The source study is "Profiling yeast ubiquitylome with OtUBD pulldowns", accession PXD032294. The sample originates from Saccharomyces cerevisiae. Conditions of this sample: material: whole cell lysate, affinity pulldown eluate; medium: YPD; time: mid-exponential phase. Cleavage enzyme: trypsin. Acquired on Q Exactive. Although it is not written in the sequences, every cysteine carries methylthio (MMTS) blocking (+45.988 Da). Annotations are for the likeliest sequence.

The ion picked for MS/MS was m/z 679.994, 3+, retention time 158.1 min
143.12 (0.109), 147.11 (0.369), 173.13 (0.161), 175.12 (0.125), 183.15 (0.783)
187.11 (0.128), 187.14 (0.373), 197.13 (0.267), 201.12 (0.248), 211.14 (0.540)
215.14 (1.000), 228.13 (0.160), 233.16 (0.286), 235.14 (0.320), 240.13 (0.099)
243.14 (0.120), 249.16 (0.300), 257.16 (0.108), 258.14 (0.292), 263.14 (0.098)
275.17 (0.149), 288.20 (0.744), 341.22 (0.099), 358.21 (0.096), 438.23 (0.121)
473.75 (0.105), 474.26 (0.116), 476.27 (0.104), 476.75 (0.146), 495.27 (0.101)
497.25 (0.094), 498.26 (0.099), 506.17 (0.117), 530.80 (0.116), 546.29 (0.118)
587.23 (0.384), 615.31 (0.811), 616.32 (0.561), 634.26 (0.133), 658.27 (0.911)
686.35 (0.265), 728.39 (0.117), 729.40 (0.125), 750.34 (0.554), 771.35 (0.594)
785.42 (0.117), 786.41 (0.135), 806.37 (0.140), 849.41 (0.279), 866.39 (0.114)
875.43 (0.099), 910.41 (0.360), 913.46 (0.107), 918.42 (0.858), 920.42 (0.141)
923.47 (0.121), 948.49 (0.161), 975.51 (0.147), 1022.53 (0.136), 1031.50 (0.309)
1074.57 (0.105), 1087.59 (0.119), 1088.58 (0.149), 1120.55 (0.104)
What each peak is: 147.11 y1+, 275.17 y2+, 438.23 y3+, 587.23 y4+, 658.27 y5+, 771.35 y6+, 918.42 y7+, 1031.50 y8+, 615.31 y10++, 910.41 b8+, 1120.55 b10+, 257.16 y2-H2O+, 258.14 y2-NH3+, 249.16 a2+, 358.21 internal PLF, 506.17 internal PSACT
Suggested sequence: LYKPSACTPLFLACYQK [0.99]
PTMs: only the fixed ones | Formula: C93H144N20O23S4 | Intensity explained: 36% | Cleavages seen: 10 of 16 | Taxon: Saccharomyces cerevisiae | Measured neutral mass: 2036.960 Da | Order not fixed by the main ion series: L1-C7